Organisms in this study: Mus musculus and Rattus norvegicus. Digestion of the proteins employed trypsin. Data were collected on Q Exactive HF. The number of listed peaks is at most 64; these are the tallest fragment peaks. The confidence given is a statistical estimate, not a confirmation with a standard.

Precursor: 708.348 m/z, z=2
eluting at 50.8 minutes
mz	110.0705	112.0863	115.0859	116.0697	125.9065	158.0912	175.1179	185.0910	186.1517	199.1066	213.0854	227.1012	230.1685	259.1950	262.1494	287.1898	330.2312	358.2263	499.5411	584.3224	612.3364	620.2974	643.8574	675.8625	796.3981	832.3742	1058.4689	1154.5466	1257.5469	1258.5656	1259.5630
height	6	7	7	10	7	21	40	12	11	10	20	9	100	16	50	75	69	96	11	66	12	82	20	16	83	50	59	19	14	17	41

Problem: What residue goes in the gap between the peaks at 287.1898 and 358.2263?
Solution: Gap 71.0365: alanine (A), residue mass 71.0371.

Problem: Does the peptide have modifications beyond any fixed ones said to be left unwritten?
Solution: Yes. What should be reported: a TMT 6/10/11-plex tag on the N-terminus.

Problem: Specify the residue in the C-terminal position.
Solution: Arginine [R].

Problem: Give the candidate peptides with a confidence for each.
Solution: [+229.1629]-GAPEPDTQESR - very high

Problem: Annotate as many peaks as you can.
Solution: 112.09 Imm-R-NH3, 158.09 y1-NH3, 175.12 y1, 185.09 int PD-CO, 199.11 int PE-CO, 213.09 int PD, 227.10 int PE, 230.17 cleaved tag, 259.20 a1, 262.15 y2, 287.19 b1, 330.23 a2, 358.23 b2, 584.32 b4, 620.30 y5, 796.40 b6, 832.37 y7, 1058.47 y9, 1154.55 b9

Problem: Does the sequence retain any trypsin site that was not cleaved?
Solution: It has none.